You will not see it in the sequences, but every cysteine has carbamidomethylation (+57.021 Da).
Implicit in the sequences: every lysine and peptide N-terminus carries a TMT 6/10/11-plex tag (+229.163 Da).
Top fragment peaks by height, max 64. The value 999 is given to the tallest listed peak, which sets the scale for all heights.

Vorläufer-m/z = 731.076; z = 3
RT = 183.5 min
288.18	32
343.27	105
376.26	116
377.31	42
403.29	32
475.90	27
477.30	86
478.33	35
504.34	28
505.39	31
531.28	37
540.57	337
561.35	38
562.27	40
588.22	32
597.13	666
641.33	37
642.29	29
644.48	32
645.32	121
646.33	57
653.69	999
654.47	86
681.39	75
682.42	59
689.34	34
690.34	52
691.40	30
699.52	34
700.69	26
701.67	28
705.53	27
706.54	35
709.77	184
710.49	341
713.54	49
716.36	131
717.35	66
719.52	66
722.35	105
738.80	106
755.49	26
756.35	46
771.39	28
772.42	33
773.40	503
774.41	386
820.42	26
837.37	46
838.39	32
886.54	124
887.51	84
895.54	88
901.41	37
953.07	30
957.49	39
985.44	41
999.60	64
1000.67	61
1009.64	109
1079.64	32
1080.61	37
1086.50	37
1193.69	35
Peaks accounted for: {"653.69": "b10++", "597.13": "b9++", "773.40": "y7", "540.57": "b8++", "709.77": "b11++", "716.36": "y6", "886.54": "y8", "645.32": "y5", "738.80": "b12++", "343.27": "b1", "887.51": "y8 13C", "717.35": "y6 13C", "999.60": "y9", "646.33": "y5 13C", "756.35": "y7-NH3", "531.28": "y4", "403.29": "y3", "1079.64": "b8", "288.18": "y2", "705.53": "b5", "755.49": "y7-H2O"}
Top hit: IPPPAMNEIILGANQDIR
Assignment confidence: 0.99
Chemical formula: C94[13C]4H164N25[15N]O28S
Protein match: Replication factor C subunit 1 (RFC1, P35251)
Protein's organism: Homo sapiens

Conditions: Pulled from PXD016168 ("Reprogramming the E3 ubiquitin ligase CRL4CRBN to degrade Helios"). The sample derives from Homo sapiens. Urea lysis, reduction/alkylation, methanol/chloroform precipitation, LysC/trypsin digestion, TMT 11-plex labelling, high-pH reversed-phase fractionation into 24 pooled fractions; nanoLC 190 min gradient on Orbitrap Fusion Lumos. Sample conditions: run type: fraction series; strain: Jurkat; material: cells; health: T-cell acute lymphoblastic leukemia cell line; time: 4 hours; tmt channels: vehicle (DMSO) x3, ALV1 1 µM, ALV2 1 µM; fraction: 2. Digestion of the proteins employed trypsin. Recorded with CID fragmentation (instrument: Orbitrap Fusion Lumos). Fragment tolerance: 0.5 m/z.